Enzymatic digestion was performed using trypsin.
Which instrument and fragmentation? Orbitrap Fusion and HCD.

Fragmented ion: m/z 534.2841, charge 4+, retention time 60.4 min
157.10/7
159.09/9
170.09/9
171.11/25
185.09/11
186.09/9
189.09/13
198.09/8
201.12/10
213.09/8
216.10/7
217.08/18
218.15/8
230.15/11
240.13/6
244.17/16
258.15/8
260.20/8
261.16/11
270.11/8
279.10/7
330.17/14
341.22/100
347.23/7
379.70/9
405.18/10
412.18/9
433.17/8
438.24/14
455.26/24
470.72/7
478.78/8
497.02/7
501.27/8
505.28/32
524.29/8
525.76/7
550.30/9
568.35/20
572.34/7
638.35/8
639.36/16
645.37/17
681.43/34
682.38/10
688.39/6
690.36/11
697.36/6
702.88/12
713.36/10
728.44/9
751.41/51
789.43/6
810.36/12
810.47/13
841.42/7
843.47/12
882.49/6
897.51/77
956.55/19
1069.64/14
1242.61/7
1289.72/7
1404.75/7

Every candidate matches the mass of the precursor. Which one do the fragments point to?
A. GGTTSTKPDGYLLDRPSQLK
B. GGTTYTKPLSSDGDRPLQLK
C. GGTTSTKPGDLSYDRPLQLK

A: GGTTSTKPDGYLLDRPSQLK. Count the b and y ions that match: 14 for A, 2 for B and 6 for C.

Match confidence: confident, 99%
Matched peaks:
- 260.20: y2
- 572.34: y5
- 728.44: y6
- 843.47: y7
- 956.55: y8
- 478.78: y8^2
- 1069.64: y9
- 1289.72: y11
- 645.37: y11^2
- 1404.75: y12
- 702.88: y12^2
- 751.41: y13^2
- 501.27: y13^3
- 216.10: b3
- 198.09: b3-18
- 270.11: PDG internal
- 433.17: PDGY internal